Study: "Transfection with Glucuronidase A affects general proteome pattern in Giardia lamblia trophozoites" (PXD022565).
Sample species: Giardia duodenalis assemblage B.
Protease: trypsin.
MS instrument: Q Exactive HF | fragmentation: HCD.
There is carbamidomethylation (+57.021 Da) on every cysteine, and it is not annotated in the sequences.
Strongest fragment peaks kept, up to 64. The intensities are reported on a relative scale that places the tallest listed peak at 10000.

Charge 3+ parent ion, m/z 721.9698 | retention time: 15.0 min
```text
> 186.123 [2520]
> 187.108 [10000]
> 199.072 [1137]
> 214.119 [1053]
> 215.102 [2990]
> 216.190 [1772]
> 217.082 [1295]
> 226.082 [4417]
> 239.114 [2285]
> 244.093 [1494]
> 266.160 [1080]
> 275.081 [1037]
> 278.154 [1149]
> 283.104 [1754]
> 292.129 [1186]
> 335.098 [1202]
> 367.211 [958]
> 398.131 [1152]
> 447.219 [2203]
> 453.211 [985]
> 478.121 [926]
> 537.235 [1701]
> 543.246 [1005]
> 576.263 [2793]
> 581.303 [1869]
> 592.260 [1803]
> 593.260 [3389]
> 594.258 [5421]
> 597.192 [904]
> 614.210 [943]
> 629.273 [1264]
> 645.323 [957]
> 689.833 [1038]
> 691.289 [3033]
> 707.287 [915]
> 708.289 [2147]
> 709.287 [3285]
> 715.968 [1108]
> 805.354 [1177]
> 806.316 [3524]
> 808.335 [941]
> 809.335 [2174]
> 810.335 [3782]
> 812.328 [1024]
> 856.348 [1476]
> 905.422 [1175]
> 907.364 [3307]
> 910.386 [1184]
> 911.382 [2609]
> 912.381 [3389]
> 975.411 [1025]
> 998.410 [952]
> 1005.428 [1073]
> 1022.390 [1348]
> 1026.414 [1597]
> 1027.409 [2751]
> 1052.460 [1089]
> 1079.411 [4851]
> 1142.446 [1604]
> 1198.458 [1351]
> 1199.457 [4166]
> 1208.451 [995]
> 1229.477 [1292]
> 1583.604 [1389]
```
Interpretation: DVTHKPDYEGDTDDEGNEK, probability 0.99
Modifications: none; Calculated mass: 2162.8876 Da; Share of listed intensity explained: 36%; Order taken from the database: D1-V2, T3-H4, P6-Y8, G16-K19
What each peak is: 187.11 (a2), 215.10 (b2), 367.21 (THK internal), 447.22 (y4), 453.21 (b4), 543.25 (b9(2+)), 576.26 (y5), 581.30 (b5), 629.27 (b11(2+)), 691.29 (y6), 715.97 (parent-H2O(3+)), 806.32 (y7), 856.35 (y15(2+)), 907.36 (y8), 975.41 (y17(2+)), 1022.39 (y9), 1079.41 (y10), 1208.45 (y11), 1583.60 (y14)